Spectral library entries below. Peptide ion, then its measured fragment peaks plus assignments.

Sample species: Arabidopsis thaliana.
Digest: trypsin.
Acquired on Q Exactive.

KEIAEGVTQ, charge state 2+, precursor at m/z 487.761
68.154 / 10
68.158 / 8
70.066 / 11
72.081 / 31 "immonium V"
74.061 / 27 "immonium T"
84.045 / 21 "immonium E-H2O"
84.081 / 57 "immonium K-NH3"
85.028 / 7
86.097 / 34 "immonium L/I"
97.776 / 8
101.071 / 7 "immonium Q"
102.055 / 14 "immonium E"
110.071 / 9
123.816 / 5
129.102 / 42
130.050 / 51 "y1-NH3"
136.076 / 7
145.050 / 8
147.076 / 100 "y1"
147.112 / 5
170.044 / 7
175.119 / 8
230.114 / 12 "y2-H2O"
231.097 / 15 "y2-NH3"
240.133 / 11 "b2-H2O"
248.124 / 67 "y2"
258.107 / 5 "internal-AEG"
258.144 / 8 "b2"
311.168 / 5
353.218 / 5 "b3-H2O"
357.177 / 7 "internal-AEGV"
371.230 / 9 "b3"
442.265 / 7 "b4"
470.253 / 6
571.303 / 10 "b5"
574.294 / 6
628.327 / 11 "b6"
699.403 / 14 "a7"
727.392 / 12 "b7"
828.430 / 6 "b8"
Conf.: almost certain, 99%